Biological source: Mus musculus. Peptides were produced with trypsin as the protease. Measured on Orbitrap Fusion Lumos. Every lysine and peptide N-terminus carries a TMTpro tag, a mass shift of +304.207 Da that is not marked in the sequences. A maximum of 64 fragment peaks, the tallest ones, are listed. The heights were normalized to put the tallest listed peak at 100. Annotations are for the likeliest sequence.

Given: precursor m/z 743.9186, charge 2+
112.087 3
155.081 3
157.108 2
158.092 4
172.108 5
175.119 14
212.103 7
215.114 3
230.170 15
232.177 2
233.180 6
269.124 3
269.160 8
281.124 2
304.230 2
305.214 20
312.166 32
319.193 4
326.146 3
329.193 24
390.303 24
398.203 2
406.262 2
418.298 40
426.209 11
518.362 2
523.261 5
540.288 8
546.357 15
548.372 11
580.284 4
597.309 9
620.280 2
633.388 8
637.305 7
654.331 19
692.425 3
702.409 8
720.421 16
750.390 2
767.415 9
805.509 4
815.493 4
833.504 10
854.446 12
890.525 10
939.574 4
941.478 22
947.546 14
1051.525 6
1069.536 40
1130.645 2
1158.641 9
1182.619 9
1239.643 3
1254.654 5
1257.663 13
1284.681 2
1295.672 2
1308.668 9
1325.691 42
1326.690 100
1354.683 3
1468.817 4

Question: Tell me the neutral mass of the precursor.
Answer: 1485.823 Da, i.e. (m/z − 1.00728) × 2.

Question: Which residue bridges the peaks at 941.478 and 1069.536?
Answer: The gap equals 128.058 and corresponds to glutamine (Q), which has a residue mass of 128.059.

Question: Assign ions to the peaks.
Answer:
- 112.087: imm R-NH3
- 155.081: internal GP
- 157.108: y1-H2O
- 158.092: y1-NH3
- 175.119: y1
- 212.103: internal PN
- 215.114: y2-NH3
- 269.124: internal GPN
- 305.214: intact tag
- 312.166: y3-NH3
- 326.146: internal GGPN
- 329.193: y3
- 390.303: a1
- 418.298: b1
- 426.209: y4-NH3
- 518.362: a2
- 523.261: y5-NH3
- 540.288: y5
- 546.357: b2
- 580.284: y6-NH3
- 597.309: y6
- 633.388: b3
- 637.305: y7-NH3
- 654.331: y7
- 692.425: a4
- 702.409: b4-H2O
- 720.421: b4
- 750.390: y8-NH3
- 767.415: y8
- 805.509: a5
- 815.493: b5-H2O
- 833.504: b5
- 854.446: y9
- 890.525: b6
- 941.478: y10
- 947.546: b7
- 1051.525: y11-H2O
- 1069.536: y11
- 1130.645: a9
- 1158.641: b9

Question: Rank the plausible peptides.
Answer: IQSSIGGPNPGR
Reliability: high

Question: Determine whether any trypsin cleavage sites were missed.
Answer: No missed sites.

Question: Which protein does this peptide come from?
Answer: NHL repeat-containing protein 2 (Nhlrc2, Q8BZW8), residues 257 to 268.

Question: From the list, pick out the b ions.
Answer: b1, b2, b3, b4, b5, b6, b7 and b9.

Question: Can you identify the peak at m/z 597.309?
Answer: The signal at m/z 597.309 is annotated y6: the last 6 residues (GPNPGR), charge 1+.